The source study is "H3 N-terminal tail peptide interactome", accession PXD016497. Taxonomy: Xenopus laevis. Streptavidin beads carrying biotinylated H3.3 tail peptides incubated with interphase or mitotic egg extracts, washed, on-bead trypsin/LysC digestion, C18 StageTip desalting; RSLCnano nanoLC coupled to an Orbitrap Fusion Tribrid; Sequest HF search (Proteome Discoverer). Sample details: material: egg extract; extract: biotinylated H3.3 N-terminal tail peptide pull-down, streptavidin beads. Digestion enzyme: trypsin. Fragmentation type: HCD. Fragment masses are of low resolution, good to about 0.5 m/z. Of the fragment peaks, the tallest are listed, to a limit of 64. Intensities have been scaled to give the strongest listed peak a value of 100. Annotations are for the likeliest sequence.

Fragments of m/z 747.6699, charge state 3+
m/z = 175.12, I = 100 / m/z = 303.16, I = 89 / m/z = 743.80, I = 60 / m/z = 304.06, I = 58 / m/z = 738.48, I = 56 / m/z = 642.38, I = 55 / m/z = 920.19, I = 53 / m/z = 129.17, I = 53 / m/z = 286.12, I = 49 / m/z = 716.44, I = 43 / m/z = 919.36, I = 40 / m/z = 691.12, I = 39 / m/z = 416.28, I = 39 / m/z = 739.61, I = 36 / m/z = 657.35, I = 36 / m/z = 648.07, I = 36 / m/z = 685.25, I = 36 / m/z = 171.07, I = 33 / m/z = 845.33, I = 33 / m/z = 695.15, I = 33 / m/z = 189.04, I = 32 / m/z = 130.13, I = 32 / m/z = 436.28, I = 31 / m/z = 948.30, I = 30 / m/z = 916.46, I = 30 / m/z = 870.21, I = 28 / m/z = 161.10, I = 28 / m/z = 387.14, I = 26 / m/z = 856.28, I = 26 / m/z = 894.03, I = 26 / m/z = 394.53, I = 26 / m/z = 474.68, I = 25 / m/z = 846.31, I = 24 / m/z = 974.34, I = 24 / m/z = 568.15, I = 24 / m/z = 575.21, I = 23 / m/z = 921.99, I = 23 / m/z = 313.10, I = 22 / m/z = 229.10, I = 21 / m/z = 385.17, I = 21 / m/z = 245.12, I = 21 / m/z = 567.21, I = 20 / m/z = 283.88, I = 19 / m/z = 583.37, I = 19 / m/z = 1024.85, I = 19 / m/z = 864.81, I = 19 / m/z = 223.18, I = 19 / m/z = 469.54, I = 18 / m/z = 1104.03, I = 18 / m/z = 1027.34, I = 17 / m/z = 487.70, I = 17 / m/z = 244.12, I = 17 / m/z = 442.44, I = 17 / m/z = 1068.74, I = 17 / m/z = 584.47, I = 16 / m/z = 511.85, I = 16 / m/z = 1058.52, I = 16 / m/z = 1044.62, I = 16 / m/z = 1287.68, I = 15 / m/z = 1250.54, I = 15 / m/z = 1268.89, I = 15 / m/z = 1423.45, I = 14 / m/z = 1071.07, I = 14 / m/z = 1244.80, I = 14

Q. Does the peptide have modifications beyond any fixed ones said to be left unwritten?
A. Yes, it carries trioxidation on C16.

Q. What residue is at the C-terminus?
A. Arginine [R].

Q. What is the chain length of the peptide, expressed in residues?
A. Peptide length = 19 residues.

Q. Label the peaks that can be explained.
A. a2 161.10, b2-H2O 171.07, y1 175.12, b2 189.04, y2-NH3 or b3-H2O 286.12, y2 303.16, b4-H2O 385.17, y3 416.28, y11^3+ 474.68, y4 567.21, y17^3+ 685.25, y6 845.33, y15^2+ 920.19, y7 974.34, b18-H2O^2+ 1024.85, y17^2+ 1027.34, y9 1250.54

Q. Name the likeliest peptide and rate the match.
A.
1. TSDVTSTKGNEFEDYC[Trioxidation]LKR (0.90)

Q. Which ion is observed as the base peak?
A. Assignment for m/z 175.12: y1, i.e. the last residue (R), charge 1+.

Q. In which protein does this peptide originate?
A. ATP-dependent RNA helicase ddx6 (ddx6, P54824), residues 86 to 104 (not unique: other genes encoding it, 1).

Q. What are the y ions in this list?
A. y1, y2, y3, y4, y6, y7, y9, y11, y15 and y17.

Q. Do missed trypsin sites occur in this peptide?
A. Uncut after K8 and K18; total 2.